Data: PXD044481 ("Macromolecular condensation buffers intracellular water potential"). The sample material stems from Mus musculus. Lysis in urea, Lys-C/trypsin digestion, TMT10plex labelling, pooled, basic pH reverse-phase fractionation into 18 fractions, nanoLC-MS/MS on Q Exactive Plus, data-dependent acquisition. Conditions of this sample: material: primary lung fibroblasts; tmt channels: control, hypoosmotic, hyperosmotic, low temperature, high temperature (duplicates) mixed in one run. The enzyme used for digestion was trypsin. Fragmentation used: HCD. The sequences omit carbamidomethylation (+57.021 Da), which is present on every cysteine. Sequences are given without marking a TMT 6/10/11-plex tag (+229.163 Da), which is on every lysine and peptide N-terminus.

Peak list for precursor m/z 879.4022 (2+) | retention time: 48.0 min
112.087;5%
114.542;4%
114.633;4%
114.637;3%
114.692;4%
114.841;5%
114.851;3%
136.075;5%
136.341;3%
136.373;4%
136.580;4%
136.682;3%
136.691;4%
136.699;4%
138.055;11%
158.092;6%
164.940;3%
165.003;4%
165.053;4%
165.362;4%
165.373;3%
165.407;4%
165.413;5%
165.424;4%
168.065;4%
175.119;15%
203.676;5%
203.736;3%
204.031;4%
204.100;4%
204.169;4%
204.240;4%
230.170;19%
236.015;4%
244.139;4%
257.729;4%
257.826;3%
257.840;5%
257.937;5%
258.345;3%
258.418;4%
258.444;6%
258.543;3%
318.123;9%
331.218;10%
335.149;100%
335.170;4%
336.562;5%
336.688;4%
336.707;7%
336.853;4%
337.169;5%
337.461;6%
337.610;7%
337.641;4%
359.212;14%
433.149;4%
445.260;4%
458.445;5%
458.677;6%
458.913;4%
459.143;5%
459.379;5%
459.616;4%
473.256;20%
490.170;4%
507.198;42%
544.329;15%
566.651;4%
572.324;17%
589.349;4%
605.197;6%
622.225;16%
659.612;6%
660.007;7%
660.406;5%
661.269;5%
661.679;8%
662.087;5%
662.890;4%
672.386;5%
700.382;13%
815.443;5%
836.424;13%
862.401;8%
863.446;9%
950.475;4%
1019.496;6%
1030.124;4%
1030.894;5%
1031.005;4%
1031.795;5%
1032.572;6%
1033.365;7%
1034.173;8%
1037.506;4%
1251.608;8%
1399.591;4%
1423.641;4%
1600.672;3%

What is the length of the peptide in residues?
It has 13 residues.

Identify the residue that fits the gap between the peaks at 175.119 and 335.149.
A gap of 160.030 fits cysteine (C) with carbamidomethylation, residue mass 160.031.

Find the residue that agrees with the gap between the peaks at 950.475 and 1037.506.
The peaks are 87.031 apart, matching serine (S) with residue mass 87.032.

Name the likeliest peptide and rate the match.
ENVQYSSVN(deam)GDCR
Estimated confidence: very strong, 99%

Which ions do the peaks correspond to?
112.09 = immonium R-NH3, 136.08 = immonium Y, 158.09 = y1-NH3, 175.12 = y1, 230.17 = tag ion, 318.12 = y2-NH3, 331.22 = a1, 335.15 = y2, 359.21 = b1, 433.15 = y3-NH3, 445.26 = a2, 473.26 = b2, 490.17 = y4-NH3, 507.20 = y4, 544.33 = a3, 572.32 = b3, 605.20 = y5-NH3, 622.23 = y5, 672.39 = a4, 700.38 = b4, 863.45 = b5, 950.48 = b6, 1019.50 = b7-H2O, 1037.51 = b7, 1251.61 = b9, 1399.59 = y12, 1423.64 = b11

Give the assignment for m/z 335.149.
At m/z 335.149: y2, corresponding to the last 2 residues (CR), charge 1+.

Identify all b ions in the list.
b1, b2, b3, b4, b5, b6, b7, b9 and b11.

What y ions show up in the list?
y1, y2, y4, y5 and y12.